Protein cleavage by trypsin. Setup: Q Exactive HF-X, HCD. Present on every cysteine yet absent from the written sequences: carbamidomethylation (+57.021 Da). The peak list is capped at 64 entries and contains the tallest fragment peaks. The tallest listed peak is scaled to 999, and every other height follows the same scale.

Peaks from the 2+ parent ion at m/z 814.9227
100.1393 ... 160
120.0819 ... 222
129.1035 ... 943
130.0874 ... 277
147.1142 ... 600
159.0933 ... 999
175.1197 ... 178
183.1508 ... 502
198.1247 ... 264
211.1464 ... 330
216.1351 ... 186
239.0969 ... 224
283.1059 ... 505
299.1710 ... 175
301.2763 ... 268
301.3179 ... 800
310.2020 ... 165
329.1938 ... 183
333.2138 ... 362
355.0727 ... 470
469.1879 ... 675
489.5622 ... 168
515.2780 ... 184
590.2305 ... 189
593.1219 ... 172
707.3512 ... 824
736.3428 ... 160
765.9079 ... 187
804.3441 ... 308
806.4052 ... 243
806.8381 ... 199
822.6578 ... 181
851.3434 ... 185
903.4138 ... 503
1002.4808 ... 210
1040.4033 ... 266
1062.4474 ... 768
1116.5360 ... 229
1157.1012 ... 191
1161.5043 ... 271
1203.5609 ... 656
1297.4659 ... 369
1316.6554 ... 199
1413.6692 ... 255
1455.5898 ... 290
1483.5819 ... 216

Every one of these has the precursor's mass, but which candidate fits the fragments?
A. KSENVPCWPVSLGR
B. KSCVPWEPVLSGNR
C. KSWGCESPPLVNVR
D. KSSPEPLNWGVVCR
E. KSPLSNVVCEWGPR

E, i.e. KSPLSNVVCEWGPR.

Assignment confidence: very strong
Ions assigned: imm. W (159.0933), y1 (175.1197), b2-18 (198.1247), b2 (216.1351), y3 (329.1938), y4 (515.2780), y12^2 (707.3512), y6 (804.3441), p-17^2 (806.4052), y7 (903.4138), y8 (1002.4808), y9 (1116.5360), y10 (1203.5609), y11 (1316.6554), y12 (1413.6692)